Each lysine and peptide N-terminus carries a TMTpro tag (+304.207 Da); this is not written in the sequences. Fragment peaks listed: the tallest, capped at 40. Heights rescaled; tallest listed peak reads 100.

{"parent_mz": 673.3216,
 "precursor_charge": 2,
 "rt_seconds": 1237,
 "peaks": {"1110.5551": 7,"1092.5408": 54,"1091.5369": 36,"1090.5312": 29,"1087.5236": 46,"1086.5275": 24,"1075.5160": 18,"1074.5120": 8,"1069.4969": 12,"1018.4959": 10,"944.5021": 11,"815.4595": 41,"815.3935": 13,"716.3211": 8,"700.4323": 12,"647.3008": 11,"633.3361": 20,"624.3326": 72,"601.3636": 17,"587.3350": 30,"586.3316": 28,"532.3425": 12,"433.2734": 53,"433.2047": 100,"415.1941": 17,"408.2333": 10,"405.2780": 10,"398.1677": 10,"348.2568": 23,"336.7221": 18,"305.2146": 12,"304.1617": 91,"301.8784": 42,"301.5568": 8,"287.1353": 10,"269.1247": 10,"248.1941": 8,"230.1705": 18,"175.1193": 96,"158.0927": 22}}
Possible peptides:
1) QVS[Phospho]VDEER - 0.99
Precursor error: +2.9 ppm
Protein match: Junctophilin-3 (Jph3, Q9ET77)
Protein positions: 504-511
Protein's organism: Mus musculus
Precursor neutral mass: 1344.629 Da
Annotated peaks: 433.2047 y3+, 175.1193 y1+, 304.1617 y2+, 624.3326 precursor-H3PO4++, 433.2734 b1+, 815.4595 b5-H3PO4+, 158.0927 y1-NH3+, 415.1941 y3-H2O+, 601.3636 b3-H3PO4+, 815.3935 y7-H3PO4+, 532.3425 b2+, 700.4323 b4-H3PO4+, 305.2146 tag ion, 944.5021 b6-H3PO4+, 647.3008 y5+, 405.2780 a1+, 287.1353 y2-NH3+, 716.3211 y6-H3PO4+

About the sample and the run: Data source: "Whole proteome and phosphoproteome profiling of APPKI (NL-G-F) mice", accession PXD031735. Sample species: Mus musculus. The sample: material: brain. The protease here was trypsin. How were the spectra acquired? On Q Exactive HF, using HCD.